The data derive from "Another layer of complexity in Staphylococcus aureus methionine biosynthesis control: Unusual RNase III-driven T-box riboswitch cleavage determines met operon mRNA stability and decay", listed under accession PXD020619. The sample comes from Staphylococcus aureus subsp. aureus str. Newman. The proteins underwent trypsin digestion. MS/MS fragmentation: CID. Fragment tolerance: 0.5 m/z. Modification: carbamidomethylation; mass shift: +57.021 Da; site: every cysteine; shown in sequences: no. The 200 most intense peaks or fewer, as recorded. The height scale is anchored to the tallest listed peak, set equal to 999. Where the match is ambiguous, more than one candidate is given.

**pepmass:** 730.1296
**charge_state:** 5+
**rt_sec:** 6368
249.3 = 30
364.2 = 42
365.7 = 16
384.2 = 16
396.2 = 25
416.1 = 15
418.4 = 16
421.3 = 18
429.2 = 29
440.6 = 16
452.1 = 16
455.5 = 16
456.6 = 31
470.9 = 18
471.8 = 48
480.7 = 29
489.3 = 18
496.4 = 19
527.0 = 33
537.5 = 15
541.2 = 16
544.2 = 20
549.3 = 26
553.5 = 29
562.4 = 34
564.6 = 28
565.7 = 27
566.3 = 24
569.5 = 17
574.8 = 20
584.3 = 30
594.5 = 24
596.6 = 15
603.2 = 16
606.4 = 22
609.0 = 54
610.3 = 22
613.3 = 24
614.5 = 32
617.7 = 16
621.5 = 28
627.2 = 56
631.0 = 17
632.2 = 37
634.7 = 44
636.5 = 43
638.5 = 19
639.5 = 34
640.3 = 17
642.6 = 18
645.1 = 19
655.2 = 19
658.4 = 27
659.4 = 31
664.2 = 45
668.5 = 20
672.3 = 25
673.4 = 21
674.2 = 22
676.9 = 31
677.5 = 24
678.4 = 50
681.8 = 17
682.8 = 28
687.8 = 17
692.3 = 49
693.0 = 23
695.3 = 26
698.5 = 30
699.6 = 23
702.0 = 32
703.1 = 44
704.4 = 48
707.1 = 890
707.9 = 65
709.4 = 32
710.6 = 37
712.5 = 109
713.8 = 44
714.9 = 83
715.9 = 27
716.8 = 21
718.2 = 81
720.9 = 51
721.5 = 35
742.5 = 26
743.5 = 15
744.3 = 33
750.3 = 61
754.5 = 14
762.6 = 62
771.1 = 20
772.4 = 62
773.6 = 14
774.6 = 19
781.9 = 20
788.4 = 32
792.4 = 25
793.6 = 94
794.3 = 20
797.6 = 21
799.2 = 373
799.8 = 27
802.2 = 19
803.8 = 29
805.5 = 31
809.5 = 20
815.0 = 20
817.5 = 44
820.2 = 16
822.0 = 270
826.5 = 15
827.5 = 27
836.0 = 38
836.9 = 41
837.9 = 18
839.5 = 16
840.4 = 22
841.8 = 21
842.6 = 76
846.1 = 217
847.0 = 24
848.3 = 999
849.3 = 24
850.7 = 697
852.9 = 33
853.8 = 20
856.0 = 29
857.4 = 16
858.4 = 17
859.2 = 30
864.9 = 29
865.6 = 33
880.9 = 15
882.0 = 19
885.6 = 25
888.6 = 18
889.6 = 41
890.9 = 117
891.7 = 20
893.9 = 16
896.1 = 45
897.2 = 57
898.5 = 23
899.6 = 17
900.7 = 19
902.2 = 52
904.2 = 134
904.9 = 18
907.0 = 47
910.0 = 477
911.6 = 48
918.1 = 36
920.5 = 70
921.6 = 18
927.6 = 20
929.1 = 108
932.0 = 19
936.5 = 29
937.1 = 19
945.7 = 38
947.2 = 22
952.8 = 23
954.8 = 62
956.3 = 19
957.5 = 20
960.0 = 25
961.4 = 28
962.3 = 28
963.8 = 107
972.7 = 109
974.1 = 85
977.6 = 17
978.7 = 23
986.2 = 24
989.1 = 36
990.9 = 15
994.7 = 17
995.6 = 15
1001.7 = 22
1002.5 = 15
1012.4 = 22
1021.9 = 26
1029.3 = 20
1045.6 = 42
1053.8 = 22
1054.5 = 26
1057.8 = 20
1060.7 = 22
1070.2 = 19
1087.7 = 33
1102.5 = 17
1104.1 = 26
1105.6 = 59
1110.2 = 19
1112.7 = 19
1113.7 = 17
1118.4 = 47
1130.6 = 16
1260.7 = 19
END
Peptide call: TFDPTDDQGQFFDRGESYQPVIFYHDEHQK (confident)
Error: +1.2 ppm; Intensity explained: 36%; Backbone bonds with an ion: 13 of 29; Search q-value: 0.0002; Protein's organism: Staphylococcus aureus
Assignments: {"793.6": "y6", "707.1": "y11(2+)", "799.2": "y19(3+)", "848.3": "y20(3+)", "890.9": "y21(3+)", "910.0": "y22(3+)", "249.3": "b2", "364.2": "b3", "562.4": "b5", "677.5": "b6", "792.4": "b7", "920.5": "b8", "1105.6": "b10", "929.1": "b16(2+)", "972.7": "b17(2+)", "963.8": "b17-H2O(2+)", "921.6": "b8 isotope"}